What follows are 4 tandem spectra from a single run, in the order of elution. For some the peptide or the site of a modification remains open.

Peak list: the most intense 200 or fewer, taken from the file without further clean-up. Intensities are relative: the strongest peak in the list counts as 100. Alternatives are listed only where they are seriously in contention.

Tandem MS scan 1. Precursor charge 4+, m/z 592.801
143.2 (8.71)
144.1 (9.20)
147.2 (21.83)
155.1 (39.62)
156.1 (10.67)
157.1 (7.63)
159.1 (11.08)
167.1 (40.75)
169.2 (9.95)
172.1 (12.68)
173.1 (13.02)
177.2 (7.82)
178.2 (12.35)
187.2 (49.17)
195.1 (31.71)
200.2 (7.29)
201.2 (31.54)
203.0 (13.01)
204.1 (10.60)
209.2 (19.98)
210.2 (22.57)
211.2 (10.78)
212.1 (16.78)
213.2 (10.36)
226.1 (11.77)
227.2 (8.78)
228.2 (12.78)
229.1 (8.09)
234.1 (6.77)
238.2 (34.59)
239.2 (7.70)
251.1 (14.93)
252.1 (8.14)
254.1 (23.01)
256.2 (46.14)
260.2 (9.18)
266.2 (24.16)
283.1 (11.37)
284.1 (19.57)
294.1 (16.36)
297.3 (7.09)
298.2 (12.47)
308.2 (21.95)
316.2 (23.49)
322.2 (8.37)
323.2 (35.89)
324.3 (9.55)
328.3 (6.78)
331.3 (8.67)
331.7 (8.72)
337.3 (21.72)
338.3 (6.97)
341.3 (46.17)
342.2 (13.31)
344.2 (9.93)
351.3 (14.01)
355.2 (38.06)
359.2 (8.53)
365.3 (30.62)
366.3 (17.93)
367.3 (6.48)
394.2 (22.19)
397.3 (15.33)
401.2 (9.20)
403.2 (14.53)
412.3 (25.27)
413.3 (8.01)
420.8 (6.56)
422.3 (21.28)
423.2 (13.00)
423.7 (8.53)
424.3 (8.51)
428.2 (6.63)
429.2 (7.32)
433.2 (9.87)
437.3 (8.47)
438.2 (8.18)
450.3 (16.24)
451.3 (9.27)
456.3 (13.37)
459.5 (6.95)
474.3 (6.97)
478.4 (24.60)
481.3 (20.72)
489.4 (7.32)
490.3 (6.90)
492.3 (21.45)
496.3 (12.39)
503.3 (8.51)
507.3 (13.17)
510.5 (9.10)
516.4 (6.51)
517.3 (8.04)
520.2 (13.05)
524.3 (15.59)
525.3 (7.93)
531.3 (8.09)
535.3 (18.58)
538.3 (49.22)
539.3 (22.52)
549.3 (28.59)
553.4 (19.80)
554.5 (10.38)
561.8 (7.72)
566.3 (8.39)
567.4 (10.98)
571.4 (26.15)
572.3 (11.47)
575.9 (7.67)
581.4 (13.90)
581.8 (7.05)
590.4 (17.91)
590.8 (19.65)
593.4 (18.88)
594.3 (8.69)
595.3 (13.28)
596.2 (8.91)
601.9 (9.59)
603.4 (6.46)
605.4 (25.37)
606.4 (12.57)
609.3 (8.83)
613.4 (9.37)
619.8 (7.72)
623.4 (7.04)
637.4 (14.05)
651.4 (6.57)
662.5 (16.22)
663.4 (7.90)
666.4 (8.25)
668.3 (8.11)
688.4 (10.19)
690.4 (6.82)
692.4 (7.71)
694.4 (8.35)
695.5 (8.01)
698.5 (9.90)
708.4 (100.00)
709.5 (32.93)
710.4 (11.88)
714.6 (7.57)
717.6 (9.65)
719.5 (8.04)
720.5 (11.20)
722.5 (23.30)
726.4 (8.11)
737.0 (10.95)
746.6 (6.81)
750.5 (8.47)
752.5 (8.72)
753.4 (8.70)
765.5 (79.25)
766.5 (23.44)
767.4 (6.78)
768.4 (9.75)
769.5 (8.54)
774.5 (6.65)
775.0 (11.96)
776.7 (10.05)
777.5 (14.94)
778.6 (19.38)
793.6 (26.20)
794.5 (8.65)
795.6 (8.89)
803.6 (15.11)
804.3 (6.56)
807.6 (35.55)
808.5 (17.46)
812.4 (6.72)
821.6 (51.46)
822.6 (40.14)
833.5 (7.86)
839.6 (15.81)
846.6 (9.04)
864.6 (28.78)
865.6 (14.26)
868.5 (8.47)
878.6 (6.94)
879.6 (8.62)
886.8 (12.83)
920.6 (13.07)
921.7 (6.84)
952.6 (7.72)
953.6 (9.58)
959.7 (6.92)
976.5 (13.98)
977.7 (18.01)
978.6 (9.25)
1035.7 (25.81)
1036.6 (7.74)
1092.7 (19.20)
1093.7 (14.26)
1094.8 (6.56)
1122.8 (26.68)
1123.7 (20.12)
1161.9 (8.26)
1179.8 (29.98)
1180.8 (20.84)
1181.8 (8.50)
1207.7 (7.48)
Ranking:
1) [+57.0215]-AVGHLDDLPGTLSDLSDLHAHK (less likely)
2) AVGHLDDLPGTLSDLSDLHAH[+57.0215]K (less likely)
3) AVGHLDDLPGTLSDLSDLH[+57.0215]AHK (less likely)
4) AVGHLDDLPGTLSD[+57.0215]LSDLHAHK (less likely)
Same sequence; the site is what is uncertain.
Identified fragments, taking the likeliest candidate: 147.2 y(1), 355.2 y(3), 492.3 y(4), 605.4 y(5), 720.5 y(6), 807.6 y(7), 920.6 y(8), 1035.7 y(9), 1122.8 y(10), 422.3 b(4), 765.5 b(7), 878.6 b(8), 567.4 b(11)++, 200.2 a(2), 606.4 y(5) isotope, 766.5 b(7) isotope, 808.5 y(7) isotope, 921.7 y(8) isotope, 1036.6 y(9) isotope, 1123.7 y(10) isotope

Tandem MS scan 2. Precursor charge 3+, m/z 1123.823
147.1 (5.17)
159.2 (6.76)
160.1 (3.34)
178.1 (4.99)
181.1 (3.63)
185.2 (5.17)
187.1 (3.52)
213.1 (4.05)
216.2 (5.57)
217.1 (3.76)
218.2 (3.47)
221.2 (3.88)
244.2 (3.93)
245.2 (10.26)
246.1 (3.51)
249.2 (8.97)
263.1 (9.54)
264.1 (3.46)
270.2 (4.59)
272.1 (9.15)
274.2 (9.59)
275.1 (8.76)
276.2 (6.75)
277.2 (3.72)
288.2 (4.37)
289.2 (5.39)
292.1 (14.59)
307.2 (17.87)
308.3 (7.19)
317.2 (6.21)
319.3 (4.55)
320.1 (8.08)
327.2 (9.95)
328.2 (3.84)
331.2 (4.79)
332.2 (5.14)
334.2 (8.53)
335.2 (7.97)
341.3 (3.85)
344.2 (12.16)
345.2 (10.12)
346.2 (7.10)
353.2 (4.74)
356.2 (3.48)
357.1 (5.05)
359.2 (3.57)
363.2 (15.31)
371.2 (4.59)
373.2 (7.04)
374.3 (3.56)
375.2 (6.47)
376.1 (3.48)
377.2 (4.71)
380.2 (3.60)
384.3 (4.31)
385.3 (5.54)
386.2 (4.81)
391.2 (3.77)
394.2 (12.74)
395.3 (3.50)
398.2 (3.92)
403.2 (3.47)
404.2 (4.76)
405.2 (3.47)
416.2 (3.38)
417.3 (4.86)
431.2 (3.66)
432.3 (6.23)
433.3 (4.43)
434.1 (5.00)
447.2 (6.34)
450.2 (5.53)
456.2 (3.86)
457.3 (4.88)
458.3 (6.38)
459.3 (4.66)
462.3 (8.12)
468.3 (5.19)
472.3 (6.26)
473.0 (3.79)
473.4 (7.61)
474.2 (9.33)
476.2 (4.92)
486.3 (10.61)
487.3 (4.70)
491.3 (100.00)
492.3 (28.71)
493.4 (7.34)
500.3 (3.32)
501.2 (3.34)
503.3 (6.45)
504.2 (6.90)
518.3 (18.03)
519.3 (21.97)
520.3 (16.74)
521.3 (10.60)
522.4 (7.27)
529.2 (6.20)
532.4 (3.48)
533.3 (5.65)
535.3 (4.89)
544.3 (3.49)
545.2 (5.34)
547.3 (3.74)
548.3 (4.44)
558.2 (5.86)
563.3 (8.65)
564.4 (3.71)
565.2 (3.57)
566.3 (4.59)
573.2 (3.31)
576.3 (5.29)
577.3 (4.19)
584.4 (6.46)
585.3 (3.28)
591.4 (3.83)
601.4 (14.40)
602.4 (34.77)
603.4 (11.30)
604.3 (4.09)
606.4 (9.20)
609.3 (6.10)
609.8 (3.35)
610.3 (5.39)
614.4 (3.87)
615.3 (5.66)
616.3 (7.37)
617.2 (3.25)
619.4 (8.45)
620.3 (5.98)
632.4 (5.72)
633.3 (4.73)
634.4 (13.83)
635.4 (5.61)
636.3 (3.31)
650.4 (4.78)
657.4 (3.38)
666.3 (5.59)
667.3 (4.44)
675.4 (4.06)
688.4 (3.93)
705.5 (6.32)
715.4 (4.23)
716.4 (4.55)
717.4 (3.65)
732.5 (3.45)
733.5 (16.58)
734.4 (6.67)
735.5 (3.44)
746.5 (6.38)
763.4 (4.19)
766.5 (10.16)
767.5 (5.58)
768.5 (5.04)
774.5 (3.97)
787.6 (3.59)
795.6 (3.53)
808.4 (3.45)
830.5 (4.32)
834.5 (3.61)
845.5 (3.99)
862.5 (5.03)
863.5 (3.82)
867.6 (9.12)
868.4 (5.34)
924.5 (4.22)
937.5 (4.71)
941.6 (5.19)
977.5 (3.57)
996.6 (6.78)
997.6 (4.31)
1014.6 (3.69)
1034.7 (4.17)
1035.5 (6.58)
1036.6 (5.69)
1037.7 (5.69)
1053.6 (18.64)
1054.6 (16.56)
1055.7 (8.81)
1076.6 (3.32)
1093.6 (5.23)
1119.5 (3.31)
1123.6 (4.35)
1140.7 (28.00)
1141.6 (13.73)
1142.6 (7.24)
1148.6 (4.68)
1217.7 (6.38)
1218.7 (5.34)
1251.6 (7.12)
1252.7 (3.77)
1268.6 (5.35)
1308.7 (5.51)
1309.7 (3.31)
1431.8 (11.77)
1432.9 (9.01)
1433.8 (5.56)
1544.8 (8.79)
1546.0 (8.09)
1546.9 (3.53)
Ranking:
1) TGIC[+57.0215]MAVEGDNC[+57.0215]VFDGVIYQSGETFQPSC[+57.0215]K (almost certain)
Specificity: one end was not made by the enzyme
Identified fragments: 307.2 y(2), 394.2 y(3), 491.3 y(4), 619.4 y(5), 766.5 y(6), 867.6 y(7), 996.6 y(8), 1053.6 y(9), 1140.7 y(10), 1268.6 y(11), 1431.8 y(12), 1544.8 y(13), 159.2 b(2), 272.1 b(3), 432.3 b(4), 563.3 b(5), 634.4 b(6), 733.5 b(7), 862.5 b(8), 1034.7 b(10), 1148.6 b(11), 1308.7 b(12), 601.4 y(5)-H2O, 602.4 y(5)-NH3, 606.4 a(6), 395.3 y(3) isotope, 492.3 y(4) isotope, 564.4 b(5) isotope, 603.4 y(5)-NH3 isotope, 635.4 b(6) isotope, 734.4 b(7) isotope, 767.5 y(6) isotope, 868.4 y(7) isotope, 997.6 y(8) isotope, 1141.6 y(10) isotope, 1309.7 b(12) isotope, 1432.9 y(12) isotope, 1546.0 y(13) isotope

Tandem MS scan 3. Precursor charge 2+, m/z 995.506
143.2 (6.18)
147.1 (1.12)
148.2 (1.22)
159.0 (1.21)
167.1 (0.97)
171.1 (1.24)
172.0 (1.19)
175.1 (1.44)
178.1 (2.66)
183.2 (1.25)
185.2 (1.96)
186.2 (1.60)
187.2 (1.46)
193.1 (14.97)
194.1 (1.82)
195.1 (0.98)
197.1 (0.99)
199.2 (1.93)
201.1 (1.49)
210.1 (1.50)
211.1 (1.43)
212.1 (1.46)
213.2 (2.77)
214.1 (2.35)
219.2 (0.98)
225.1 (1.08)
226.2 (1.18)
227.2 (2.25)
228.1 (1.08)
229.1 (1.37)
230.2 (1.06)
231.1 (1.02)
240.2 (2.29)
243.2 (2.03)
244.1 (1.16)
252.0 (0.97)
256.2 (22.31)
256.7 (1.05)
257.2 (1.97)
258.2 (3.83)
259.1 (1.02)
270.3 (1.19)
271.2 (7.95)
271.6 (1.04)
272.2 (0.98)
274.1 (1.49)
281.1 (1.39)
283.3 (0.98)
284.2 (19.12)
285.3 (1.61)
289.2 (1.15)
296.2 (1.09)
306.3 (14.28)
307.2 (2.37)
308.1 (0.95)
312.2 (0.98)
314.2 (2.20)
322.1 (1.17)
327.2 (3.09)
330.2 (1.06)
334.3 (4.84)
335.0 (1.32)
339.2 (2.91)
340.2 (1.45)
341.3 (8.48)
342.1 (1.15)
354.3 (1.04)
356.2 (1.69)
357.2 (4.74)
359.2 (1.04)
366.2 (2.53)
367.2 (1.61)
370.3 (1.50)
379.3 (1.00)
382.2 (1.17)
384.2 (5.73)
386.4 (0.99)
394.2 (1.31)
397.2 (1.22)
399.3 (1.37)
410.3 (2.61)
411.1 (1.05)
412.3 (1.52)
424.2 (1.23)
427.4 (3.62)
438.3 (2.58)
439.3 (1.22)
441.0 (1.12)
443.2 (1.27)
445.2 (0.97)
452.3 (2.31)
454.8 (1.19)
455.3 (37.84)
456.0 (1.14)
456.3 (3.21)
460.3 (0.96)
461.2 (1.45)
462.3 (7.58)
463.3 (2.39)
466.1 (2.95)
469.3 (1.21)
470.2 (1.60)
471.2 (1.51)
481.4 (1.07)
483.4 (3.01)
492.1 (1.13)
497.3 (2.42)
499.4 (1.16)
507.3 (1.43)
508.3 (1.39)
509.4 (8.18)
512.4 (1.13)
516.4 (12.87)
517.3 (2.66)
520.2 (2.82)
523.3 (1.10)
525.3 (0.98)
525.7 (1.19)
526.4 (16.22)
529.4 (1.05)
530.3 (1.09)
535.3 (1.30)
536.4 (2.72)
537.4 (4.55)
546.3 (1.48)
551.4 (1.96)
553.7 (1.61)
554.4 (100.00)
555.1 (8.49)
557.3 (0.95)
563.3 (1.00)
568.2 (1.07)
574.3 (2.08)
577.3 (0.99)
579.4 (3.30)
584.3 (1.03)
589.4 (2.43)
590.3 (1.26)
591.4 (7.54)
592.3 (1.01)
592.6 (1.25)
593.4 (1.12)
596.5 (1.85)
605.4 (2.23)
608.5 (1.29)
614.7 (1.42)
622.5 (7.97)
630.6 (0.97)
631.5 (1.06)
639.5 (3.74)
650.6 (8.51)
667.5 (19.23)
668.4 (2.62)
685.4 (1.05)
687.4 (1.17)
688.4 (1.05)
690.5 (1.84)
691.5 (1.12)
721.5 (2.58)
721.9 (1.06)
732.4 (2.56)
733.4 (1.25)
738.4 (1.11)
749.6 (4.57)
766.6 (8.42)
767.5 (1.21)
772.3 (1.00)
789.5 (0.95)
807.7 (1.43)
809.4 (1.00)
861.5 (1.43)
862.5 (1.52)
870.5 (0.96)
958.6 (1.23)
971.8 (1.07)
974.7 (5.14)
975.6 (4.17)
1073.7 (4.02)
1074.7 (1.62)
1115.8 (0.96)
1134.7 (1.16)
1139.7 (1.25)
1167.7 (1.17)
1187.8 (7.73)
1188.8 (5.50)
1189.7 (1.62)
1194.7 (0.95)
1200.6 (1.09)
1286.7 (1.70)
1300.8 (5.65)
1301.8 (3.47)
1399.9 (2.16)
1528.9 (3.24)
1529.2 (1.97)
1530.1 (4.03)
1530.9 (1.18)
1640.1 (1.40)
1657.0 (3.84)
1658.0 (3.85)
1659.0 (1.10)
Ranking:
1) [+57.0215]-YLQEVINVLETDGHFR (more likely than not)
Identified fragments: 516.4 y(4), 732.4 y(6), 974.7 y(8), 1073.7 y(9), 537.4 y(9)++, 1187.8 y(10), 1300.8 y(11), 1399.9 y(12), 1528.9 y(13), 1657.0 y(14), 334.3 b(2), 462.3 b(3), 591.4 b(4), 574.3 b(4)-NH3, 193.1 a(1), 306.3 a(2), 463.3 b(3) isotope, 517.3 y(4) isotope, 592.3 b(4) isotope, 733.4 y(6) isotope, 1074.7 y(9) isotope, 1188.8 y(10) isotope, 1301.8 y(11) isotope, 1658.0 y(14) isotope

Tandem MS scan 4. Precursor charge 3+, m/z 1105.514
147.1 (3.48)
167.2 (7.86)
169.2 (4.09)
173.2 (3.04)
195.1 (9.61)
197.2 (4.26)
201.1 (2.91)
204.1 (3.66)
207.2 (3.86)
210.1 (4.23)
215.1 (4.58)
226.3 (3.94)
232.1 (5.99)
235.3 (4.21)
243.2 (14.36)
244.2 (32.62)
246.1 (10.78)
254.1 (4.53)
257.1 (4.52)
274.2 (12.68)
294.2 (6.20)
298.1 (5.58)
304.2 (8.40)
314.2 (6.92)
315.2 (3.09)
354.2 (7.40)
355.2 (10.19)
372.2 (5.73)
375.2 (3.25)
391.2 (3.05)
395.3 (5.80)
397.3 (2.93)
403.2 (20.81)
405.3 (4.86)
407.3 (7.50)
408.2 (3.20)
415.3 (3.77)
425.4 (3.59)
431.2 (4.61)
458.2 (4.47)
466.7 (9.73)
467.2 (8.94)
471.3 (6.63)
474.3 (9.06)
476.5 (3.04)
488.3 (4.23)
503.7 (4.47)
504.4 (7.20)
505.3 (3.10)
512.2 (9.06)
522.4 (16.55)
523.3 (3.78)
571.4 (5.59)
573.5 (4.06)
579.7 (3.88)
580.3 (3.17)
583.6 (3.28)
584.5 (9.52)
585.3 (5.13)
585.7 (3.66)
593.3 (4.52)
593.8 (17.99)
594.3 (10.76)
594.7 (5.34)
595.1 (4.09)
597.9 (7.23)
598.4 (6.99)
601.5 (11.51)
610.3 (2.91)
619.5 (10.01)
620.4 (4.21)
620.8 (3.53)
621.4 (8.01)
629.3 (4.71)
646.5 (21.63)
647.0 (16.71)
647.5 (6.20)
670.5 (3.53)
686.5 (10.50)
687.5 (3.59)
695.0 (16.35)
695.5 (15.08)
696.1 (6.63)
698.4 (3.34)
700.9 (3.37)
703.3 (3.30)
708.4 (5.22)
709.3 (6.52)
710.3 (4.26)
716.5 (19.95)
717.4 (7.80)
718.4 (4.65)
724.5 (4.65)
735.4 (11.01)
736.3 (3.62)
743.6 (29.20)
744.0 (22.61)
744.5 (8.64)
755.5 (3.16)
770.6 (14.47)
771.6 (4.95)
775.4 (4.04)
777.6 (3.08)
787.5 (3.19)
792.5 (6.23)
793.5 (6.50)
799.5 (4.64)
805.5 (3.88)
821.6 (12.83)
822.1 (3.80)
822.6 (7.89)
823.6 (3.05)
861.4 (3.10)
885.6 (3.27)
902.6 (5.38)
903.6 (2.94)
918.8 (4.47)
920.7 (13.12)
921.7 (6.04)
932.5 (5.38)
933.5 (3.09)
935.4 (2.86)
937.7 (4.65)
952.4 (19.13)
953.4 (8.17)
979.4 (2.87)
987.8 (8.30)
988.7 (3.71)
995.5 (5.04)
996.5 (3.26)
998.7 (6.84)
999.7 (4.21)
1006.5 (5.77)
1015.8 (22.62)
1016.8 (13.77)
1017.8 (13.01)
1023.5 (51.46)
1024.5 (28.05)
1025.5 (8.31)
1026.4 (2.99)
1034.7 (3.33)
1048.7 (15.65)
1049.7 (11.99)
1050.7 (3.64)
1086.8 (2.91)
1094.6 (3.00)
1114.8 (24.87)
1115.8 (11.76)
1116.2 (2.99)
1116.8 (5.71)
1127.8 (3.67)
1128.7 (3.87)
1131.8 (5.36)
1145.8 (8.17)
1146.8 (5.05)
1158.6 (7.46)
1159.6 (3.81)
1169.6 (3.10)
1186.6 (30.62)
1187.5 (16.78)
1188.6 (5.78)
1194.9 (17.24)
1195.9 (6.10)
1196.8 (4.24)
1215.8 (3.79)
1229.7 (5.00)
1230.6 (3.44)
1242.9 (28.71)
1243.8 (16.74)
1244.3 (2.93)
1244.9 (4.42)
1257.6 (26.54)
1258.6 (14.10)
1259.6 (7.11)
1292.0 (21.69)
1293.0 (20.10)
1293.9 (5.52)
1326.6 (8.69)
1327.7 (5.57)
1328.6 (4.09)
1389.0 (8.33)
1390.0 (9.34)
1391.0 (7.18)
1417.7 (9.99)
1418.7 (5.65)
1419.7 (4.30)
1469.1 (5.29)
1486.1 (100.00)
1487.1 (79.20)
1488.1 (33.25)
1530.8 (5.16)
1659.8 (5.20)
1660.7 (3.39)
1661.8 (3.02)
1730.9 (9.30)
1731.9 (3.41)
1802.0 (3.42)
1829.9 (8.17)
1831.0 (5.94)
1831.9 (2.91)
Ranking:
1) HC[+57.0215]C[+57.0215]YNGC[+57.0215]AYAC[+57.0215]LEAVPPPPVLDWLVQPK (almost certain)
Identified fragments: 244.2 y(2), 584.5 y(5), 770.6 y(6), 998.7 y(8), 1194.9 y(10), 1292.0 y(11), 646.5 y(11)++, 1389.0 y(12), 695.0 y(12)++, 1486.1 y(13), 743.6 y(13)++, 621.4 b(4), 735.4 b(5), 792.5 b(6), 952.4 b(7), 1023.5 b(8), 512.2 b(8)++, 1186.6 b(9), 593.8 b(9)++, 1257.6 b(10), 1417.7 b(11), 1530.8 b(12), 1659.8 b(13), 1730.9 b(14), 1829.9 b(15), 775.4 b(6)-NH3, 935.4 b(7)-NH3, 1006.5 b(8)-NH3, 1169.6 b(9)-NH3, 736.3 b(5) isotope, 771.6 y(6) isotope, 953.4 b(7) isotope, 999.7 y(8) isotope, 1024.5 b(8) isotope, 1187.5 b(9) isotope, 1195.9 y(10) isotope, 1258.6 b(10) isotope, 1293.0 y(11) isotope, 1418.7 b(11) isotope, 1487.1 y(13) isotope, 1660.7 b(13) isotope, 1731.9 b(14) isotope, 1831.0 b(15) isotope

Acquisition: Cleaved with trypsin. Tandem mass spectra were obtained by HCD. MS2 resolution: low (0.5 m/z tolerance).